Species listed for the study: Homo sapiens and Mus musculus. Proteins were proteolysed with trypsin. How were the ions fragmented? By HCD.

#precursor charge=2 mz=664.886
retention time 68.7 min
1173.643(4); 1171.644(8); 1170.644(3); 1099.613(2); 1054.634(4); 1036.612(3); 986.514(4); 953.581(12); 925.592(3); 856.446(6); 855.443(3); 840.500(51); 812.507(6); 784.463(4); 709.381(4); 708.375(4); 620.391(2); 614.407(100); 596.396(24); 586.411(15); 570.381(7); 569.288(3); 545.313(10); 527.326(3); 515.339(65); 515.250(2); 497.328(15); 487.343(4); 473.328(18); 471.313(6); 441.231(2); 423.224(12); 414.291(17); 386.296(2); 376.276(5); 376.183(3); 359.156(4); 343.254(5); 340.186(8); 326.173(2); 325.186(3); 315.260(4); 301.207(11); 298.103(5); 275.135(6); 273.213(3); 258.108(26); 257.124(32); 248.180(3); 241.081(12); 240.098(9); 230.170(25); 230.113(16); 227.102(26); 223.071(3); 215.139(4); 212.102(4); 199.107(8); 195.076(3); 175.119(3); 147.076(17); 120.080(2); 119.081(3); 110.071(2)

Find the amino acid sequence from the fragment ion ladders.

A precursor at m/z 664.886 with charge 2+ means a neutral mass of 1327.757 Da.

y fragments, read from the C-terminus, starting with one water and one proton (19.018):
y1 147.076: +128.058 = Q
y2 275.135: +128.059 = Q
y3 376.183: +101.048 = T
What is left from the last y ion to MH+: 952.58 = a gap of unknown composition

Stepping through the b ions from the N-terminus, beginning from a proton (1.007):
b1 301.207: +300.200 = A with the terminal +229.16
b2 414.291: +113.084 = L/I
b3 515.339: +101.048 = T
b4 614.407: +99.068 = V
b6 840.500: +226.093 = maybe E + P; order not shown
b7 953.581: +113.081 = L/I
b8 1054.634: +101.053 = T
Gap between the last b ion and the whole peptide (MH+, less water): 256.12 = possibly Q + Q

These steps get as far as [TMT6plex]-ALTV<226.093>LTQQ, leaving the gaps open. Each L may be isoleucine.

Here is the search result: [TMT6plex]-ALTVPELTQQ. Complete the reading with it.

226.093 = PE (calculated 226.095)
Calculated mass 1327.755 Da; observed 1327.757 Da.

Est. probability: 99%
Peak assignments: 147.08 = y1 | 275.14 = y2 | 376.18 = y3 | 301.21 = b1 | 414.29 = b2 | 515.34 = b3 | 614.41 = b4 | 840.50 = b6 | 953.58 = b7 | 1054.63 = b8 | 257.12 = y2-H2O | 258.11 = y2-NH3 | 359.16 = y3-NH3 | 497.33 = b3-H2O | 596.40 = b4-H2O | 273.21 = a1 | 386.30 = a2 | 487.34 = a3 | 586.41 = a4 | 812.51 = a6 | 925.59 = a7 | 199.11 = int. PE-CO | 212.10 = int. TQ-H2O | 215.14 = int. LT | 227.10 = int. PE | 230.11 = int. TQ | 326.17 = int. VPE | 340.19 = int. PEL | 441.23 = int. PELT | 230.17 = tag ion